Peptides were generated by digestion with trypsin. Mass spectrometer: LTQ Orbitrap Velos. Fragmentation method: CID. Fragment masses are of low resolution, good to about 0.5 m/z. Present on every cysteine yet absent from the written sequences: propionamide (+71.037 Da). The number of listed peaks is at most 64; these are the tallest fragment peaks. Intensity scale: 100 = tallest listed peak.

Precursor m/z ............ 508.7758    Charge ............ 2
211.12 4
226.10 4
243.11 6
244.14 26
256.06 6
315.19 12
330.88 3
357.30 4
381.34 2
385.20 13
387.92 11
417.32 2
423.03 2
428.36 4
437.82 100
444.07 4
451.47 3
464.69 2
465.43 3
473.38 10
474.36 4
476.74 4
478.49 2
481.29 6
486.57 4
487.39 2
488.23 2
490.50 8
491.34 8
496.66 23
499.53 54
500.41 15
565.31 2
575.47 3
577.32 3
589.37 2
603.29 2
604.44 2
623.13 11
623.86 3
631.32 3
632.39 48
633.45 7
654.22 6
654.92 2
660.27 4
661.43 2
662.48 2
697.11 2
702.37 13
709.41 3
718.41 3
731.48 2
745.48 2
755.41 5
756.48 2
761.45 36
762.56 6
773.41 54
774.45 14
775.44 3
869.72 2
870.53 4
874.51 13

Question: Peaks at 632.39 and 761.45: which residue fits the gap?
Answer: Measured gap 129.06 versus residue mass 129.04: a match to glutamate (E).

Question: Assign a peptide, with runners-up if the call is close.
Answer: AALEGM(+15.99)LAPK
Reliability: secure

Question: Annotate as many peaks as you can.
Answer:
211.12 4 ?
226.10 4 ?
243.11 6 ?
244.14 26 y(2)
256.06 6 ?
315.19 12 y(3)
330.88 3 ?
357.30 4 a(4)
381.34 2 ?
385.20 13 b(4)
387.92 11 ?
417.32 2 ?
423.03 2 ?
428.36 4 y(4)
437.82 100 y(8)++
444.07 4 ?
451.47 3 ?
464.69 2 ?
465.43 3 ?
473.38 10 y(9)++
474.36 4 ?
476.74 4 ?
478.49 2 ?
481.29 6 ?
486.57 4 ?
487.39 2 ?
488.23 2 ?
490.50 8 ?
491.34 8 ?
496.66 23 ?
499.53 54 prec-H2O++
500.41 15 ?
565.31 2 ?
575.47 3 ?
577.32 3 ?
589.37 2 b(6)
603.29 2 ?
604.44 2 ?
623.13 11 ?
623.86 3 ?
631.32 3 ?
632.39 48 y(6)
633.45 7 y(6) isotope
654.22 6 ?
654.92 2 ?
660.27 4 ?
661.43 2 ?
662.48 2 ?
697.11 2 ?
702.37 13 b(7)
709.41 3 ?
718.41 3 ?
731.48 2 ?
745.48 2 ?
755.41 5 b(8)-H2O
756.48 2 b(8)-H2O isotope
761.45 36 y(7)
762.56 6 y(7) isotope
773.41 54 b(8)
774.45 14 b(8) isotope
775.44 3 ?
869.72 2 ?
870.53 4 b(9)
874.51 13 y(8)

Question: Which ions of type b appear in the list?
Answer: b4, b6, b7, b8 and b9.